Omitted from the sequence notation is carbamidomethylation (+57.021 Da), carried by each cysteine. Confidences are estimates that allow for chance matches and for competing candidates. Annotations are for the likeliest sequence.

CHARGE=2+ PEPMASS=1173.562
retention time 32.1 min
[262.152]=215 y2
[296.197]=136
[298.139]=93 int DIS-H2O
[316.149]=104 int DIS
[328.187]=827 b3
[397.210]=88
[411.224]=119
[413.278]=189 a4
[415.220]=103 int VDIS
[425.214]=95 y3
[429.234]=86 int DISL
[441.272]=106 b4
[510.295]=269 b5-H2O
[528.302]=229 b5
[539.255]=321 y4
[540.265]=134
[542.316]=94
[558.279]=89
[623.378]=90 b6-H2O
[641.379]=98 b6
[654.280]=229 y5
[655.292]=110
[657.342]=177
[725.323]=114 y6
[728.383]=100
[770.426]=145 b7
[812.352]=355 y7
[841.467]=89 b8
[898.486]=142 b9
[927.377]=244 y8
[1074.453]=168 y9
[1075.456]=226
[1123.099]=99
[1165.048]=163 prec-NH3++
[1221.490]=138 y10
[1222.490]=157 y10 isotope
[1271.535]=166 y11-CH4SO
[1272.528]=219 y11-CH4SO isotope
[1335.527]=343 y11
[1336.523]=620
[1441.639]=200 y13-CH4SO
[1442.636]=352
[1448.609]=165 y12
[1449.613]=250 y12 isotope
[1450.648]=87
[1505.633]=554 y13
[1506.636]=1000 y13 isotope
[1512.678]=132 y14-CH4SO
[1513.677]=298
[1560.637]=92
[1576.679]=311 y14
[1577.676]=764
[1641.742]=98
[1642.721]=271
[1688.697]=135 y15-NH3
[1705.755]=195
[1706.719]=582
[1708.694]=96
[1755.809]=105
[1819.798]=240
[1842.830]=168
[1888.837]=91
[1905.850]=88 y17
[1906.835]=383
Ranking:
1) LVDISLEAGLNM(+15.99)FDSADNYSR	fairly high
Mods: oxidation on M12
Elemental formula: C100H156N26O37S
Explained intensity: 59%
Bonds covered: 17 of 20
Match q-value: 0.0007
Protein's organism: Myxococcus xanthus
Measured neutral mass: 2345.109 Da
Order not shown by the fragments: L1-D3, S20-R21

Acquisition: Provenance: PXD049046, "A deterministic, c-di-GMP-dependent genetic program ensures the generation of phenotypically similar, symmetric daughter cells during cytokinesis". Taxon: Myxococcus xanthus. Experimental condition: material: cells; treatment: biotin 100 µM and cephalexin 35 µg/ml; time: 4 h; medium: 1% CTT liquid medium; extract: streptavidin enrichment of biotinylated proteins, on-bead tryptic digest. Proteolysis: trypsin. Note that the data were acquired on Orbitrap Exploris 480 with HCD fragmentation.